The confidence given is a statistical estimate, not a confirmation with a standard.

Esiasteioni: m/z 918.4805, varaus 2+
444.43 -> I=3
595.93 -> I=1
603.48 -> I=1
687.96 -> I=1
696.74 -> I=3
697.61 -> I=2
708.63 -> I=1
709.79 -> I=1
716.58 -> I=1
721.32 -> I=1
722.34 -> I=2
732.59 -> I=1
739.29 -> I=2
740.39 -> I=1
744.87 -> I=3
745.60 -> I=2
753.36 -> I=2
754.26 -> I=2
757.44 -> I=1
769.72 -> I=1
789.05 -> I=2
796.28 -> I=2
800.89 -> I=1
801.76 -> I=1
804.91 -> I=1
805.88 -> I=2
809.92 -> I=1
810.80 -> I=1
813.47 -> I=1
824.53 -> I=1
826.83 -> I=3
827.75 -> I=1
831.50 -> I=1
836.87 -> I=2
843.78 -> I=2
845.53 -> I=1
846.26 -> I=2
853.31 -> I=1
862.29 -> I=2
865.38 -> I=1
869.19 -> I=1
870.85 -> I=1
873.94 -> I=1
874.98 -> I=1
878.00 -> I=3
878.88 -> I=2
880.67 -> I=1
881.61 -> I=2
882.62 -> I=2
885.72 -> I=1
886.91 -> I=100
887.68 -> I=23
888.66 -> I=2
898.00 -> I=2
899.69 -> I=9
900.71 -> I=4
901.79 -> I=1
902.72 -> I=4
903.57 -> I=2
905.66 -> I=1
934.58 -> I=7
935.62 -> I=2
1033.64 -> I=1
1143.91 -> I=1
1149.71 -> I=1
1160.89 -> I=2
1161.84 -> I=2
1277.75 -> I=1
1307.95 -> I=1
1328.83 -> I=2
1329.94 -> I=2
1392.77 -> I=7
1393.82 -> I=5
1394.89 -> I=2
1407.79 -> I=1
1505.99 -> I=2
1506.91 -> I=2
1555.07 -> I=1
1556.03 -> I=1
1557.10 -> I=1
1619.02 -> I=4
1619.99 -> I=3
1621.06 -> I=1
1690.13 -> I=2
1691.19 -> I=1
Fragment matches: 444.43 y4, 1392.77 b12, 1619.02 b14, 1690.13 b15, 1393.82 b12 isotope, 1619.99 b14 isotope, 1691.19 b15 isotope
Call: LANVMM[+15.9949]GPYRQDLLAK, more likely than not, 70% / LANVM[+15.9949]MGPYRQDLLAK, less likely, 15%
The site of the modification is ambiguous.
Source protein: Vinculin (VCL, P18206)

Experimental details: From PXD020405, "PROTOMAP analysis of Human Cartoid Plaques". The material is from Homo sapiens. Conditions of this sample: material: carotid atherosclerotic plaque tissue; clinical group: carotid atherosclerosis; method: SDS-PAGE in-gel tryptic digest, label-free LC-MS/MS; fraction: gel band 4. The digesting enzyme was trypsin. The method of fragmentation was CID. Fragment masses are of low resolution, good to about 0.5 m/z.